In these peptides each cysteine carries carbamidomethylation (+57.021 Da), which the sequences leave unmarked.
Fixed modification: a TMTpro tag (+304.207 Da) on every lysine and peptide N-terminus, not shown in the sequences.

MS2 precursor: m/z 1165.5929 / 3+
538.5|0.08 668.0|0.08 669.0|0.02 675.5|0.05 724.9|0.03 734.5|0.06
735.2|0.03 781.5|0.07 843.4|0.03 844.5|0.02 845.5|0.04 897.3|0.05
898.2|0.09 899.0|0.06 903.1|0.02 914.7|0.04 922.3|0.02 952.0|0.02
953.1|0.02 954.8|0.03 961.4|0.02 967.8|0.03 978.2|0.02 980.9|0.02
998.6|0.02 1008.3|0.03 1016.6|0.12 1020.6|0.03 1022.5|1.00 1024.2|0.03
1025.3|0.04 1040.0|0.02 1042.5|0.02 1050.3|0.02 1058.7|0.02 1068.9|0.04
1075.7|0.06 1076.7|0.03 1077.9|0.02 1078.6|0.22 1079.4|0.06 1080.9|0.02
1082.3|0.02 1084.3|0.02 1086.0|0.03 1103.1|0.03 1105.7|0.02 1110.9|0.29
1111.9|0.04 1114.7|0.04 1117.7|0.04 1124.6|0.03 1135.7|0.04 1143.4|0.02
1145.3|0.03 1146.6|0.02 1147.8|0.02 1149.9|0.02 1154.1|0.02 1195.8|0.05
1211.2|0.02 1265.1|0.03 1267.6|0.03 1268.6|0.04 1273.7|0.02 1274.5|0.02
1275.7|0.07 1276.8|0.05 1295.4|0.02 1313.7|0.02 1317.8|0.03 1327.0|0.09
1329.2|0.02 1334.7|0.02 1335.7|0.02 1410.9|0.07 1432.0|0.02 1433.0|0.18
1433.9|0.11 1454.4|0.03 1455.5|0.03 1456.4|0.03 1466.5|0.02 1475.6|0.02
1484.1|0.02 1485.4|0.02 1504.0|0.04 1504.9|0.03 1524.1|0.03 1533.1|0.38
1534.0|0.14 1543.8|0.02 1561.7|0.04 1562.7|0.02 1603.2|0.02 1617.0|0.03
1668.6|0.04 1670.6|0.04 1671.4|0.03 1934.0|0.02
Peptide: VVGDREN[Deamidated]GSDNLPSSAGSGDKPLSDPAPF
Estimated confidence: 85%
Other contenders: VVGDR[Deamidated]ENGSDNLPSSAGSGDKPLSDPAPF, probability 5%
Modified residues: deamidation on N7 | Chemical formula: C137[13C]14H238N36[15N]4O54 | Monoisotopic mass: 3493.7458 Da | Error: +3.2 ppm | Bonds covered: 9 of 28 | Source protein: Tumor protein D54 (TPD52L2, O43399) | Protein positions: 178-206 | Organism: Homo sapiens | Order not fixed by the main ion series: V1-D4, R5-N7, G8-D10, P13-D20, P22-D25, P26-A27, P28-F29
Marked peaks (top candidate):
668.0 → b10^2
675.5 → b4
843.4 → y8
1022.5 → b25^3
1024.2 → y18^2
1075.7 → b7
1076.7 → b7 13C
1078.6 → b27^3
1110.9 → b20^2 or b28^3
1114.7 → b8-18
1275.7 → y9
1276.8 → y9 13C
1327.0 → b21^2
1334.7 → b10
1335.7 → b10 13C
1410.9 → y25^2
1533.1 → b25^2
1561.7 → b12
1562.7 → b12 13C
1617.0 → b27^2
1934.0 → y17

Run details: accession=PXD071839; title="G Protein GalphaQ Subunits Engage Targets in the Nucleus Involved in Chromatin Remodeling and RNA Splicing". Sample source (organism): Homo sapiens. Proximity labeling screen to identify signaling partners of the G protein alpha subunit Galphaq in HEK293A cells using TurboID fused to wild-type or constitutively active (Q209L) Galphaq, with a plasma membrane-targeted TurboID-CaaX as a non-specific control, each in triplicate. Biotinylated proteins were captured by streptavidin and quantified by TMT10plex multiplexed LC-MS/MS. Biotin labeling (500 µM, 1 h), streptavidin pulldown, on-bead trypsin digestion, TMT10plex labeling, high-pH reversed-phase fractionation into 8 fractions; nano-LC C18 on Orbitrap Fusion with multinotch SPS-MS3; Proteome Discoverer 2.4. Recorded for this sample: strain: HEK293A; material: cells; extract: streptavidin pulldown of biotinylated proteins; multiplexed conditions: Galphaq(Q209L)-TurboID, Galphaq(wild type)-TurboID, TurboID-CaaX control. Protein cleavage by trypsin. Setup: Orbitrap Fusion, CID. Fragment masses are of low resolution, good to about 0.5 m/z.